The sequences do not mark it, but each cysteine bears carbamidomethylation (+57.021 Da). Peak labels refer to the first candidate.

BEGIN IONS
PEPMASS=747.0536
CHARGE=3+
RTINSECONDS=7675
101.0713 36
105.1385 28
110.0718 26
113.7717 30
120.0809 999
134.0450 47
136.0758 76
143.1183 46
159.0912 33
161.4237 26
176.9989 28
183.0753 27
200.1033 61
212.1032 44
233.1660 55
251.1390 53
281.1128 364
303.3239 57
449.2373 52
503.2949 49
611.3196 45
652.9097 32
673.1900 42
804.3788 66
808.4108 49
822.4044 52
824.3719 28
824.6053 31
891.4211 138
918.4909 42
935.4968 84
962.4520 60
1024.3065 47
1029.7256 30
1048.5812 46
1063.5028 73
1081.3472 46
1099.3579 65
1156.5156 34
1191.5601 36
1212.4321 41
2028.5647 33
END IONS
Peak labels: 503.2949 (y4), 804.3788 (y7 +GED), 891.4211 (y8 +S), 962.4520 (y9 +A), 1063.5028 (y10 +T), 1191.5601 (y11 +Q), 611.3196 (b5), 822.4044 (b7 +PN), 935.4968 (b8 +L), 1048.5812 (b9 +I), 101.0713 (immonium Q), 159.0912 (immonium W)
Proposed sequence: WPDLVPNLIQTASGEDVQTR
Certainty: fairly confident, 90%
Calculated mass: 2238.1281 Da; Mass error: +4.9 ppm; Neutral mass: 2238.139 Da; Residues the ladder does not order: W1-V5, P6-N7, G14-D16, V17-R20

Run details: The protease here was trypsin. Fragmentation was carried out by HCD.